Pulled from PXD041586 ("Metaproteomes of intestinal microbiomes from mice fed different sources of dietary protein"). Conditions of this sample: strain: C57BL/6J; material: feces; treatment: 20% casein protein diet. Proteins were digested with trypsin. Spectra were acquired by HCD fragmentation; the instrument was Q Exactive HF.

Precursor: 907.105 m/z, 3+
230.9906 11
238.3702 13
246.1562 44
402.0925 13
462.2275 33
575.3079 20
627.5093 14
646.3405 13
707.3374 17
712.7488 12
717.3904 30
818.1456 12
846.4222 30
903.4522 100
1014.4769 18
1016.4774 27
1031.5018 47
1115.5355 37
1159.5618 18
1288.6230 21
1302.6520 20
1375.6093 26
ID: C[+57.0215]QNTKLEAAVTQSEQQGEAALTDAR
Probability correct: 99%
PTMs: carbamidomethylation on C1; Chemical formula: C109H183N35O44S; Calculated monoisotopic mass: 2718.2879 Da; Intensity explained: 83%; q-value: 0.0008; Precursor neutral mass: 2718.293 Da; Order not shown by the fragments: C1-A9, T11-Q12, T22-D23, A24-R25
Identified fragments:
246.16 → y2
462.23 → y4
575.31 → y5
646.34 → y6
707.34 → b13-H2O++
717.39 → y7
846.42 → y8
903.45 → y9
1014.48 → y10-NH3
1016.48 → b9
1031.50 → y10
1115.54 → b10
1159.56 → y11
1288.62 → y12
1375.61 → y13